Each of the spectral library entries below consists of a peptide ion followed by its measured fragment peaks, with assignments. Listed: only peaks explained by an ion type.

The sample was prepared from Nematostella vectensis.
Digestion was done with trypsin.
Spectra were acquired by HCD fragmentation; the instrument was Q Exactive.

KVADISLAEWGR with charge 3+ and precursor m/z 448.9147
102.055;159 (imm E)
112.087;77 (imm R-NH3)
158.093;135 (y(1)-NH3)
159.092;323 (imm W)
171.113;68 (internal-VA)
173.128;115 (internal-IS-CO)
175.119;422 (y(1))
201.122;103 (internal-IS)
215.114;70 (y(2)-NH3)
232.140;294 (y(2))
298.674;103 (b(6)-H2O^2+)
401.190;90 (y(3)-NH3)
414.235;178 (b(4))
418.219;856 (y(3))
499.323;68 (a(5))
527.319;153 (b(5))
529.251;164 (y(4)-H2O)
547.262;675 (y(4))
586.355;73 (a(6))
596.340;287 (b(6)-H2O)
614.350;297 (b(6))
618.299;1000 (y(5))
727.433;193 (b(7))
731.382;201 (y(6))
Posterior probability: 0.99

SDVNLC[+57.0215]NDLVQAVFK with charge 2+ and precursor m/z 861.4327
120.081;407 (imm F)
129.102;349 (y(1)-H2O)
130.086;211 (y(1)-NH3)
133.043;144 (imm C(cam))
147.113;346 (y(1))
171.113;127 (internal-AV)
200.139;273 (internal-NL-CO)
201.123;171 (internal-DL-CO)
203.067;339 (b(2))
214.119;423 (internal-VN)
228.134;206 (internal-NL)
229.119;388 (internal-DL)
294.181;841 (y(2))
302.134;407 (b(3))
327.203;138 (internal-VNL)
390.106;130 (internal-C[+57.0215]ND)
393.250;289 (y(3))
399.152;144 (b(4)-NH3)
416.177;451 (b(4))
464.287;378 (y(4))
501.266;140 (a(5))
503.190;117 (internal-LC[+57.0215]ND)
512.238;196 (b(5)-NH3)
529.261;337 (b(5))
575.316;151 (y(5)-NH3)
592.345;445 (y(5))
691.416;315 (y(6))
804.498;235 (y(7))
919.524;187 (y(8))
1033.571;462 (y(9))
1193.595;1000 (y(10))
1420.721;147 (y(12))
Posterior probability: 0.99

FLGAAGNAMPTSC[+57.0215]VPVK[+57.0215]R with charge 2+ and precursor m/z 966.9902
175.119;88 (y(1))
200.102;25 (internal-GAA)
233.165;81 (a(2))
243.109;28 (internal-AGN)
261.159;61 (b(2))
318.181;112 (b(3))
360.235;27 (y(2))
389.216;55 (b(4))
550.799;58 (y(9)^2+)
556.357;312 (y(4))
614.295;78 (b(7)-NH3)
684.350;26 (b(8)-H2O)
685.336;94 (b(8)-NH3)
702.357;70 (b(8))
816.378;55 (b(9)-NH3)
833.399;48 (b(9))
902.482;28 (y(7))
958.472;95 (parent-NH3^2+)
1083.558;26 (y(9)-NH3)
1100.587;1000 (y(9))
1231.630;283 (y(10))
1302.665;121 (y(11))
1416.709;52 (y(12))
1473.733;136 (y(13))
1544.766;85 (y(14))
Posterior probability: 0.90